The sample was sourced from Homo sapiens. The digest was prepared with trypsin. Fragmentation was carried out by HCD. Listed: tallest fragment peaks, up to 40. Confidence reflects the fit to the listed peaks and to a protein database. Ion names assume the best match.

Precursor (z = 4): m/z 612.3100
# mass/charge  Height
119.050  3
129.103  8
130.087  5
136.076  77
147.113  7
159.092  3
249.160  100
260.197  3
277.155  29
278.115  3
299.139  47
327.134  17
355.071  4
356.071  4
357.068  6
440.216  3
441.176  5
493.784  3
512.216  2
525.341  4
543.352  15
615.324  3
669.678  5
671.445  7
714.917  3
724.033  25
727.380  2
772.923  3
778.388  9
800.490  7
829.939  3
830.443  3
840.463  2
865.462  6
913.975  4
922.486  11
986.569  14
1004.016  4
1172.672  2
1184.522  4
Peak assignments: {"y1": 147.11, "y2": 260.20, "y5": 543.35, "y6": 671.45, "y7": 800.49, "y8": 986.57, "y8(2+)": 493.78, "y10": 1172.67, "y12(2+)": 714.92, "y14(2+)": 829.94, "y15(2+)": 865.46, "y16(2+)": 922.49, "y16(3+)": 615.32, "y17(2+)": 1004.02, "y17(3+)": 669.68, "y18(3+)": 724.03, "y19(3+)": 778.39, "b2": 277.16, "b3": 440.22, "y1-H2O": 129.10, "y1-NH3": 130.09, "y5-H2O": 525.34, "y16-NH3(2+)": 913.98, "a2": 249.16, "internal YN": 278.12, "internal YY-CO": 299.14, "internal YY": 327.13, "internal YYN": 441.18, "internal YYNA": 512.22, "imm(Y)": 136.08, "imm(W)": 159.09, "y14(2+)+i": 830.44}
Best hit: IYYYNADDKQSVWEKPSVLK 90%
Modified residues: none
Backbone bonds with an ion: 14 of 19
Protein match: Pre-mRNA-processing factor 40 homolog B (PRPF40B, Q6NWY9)
Protein positions: 108-127
Neutral mass: 2445.211 Da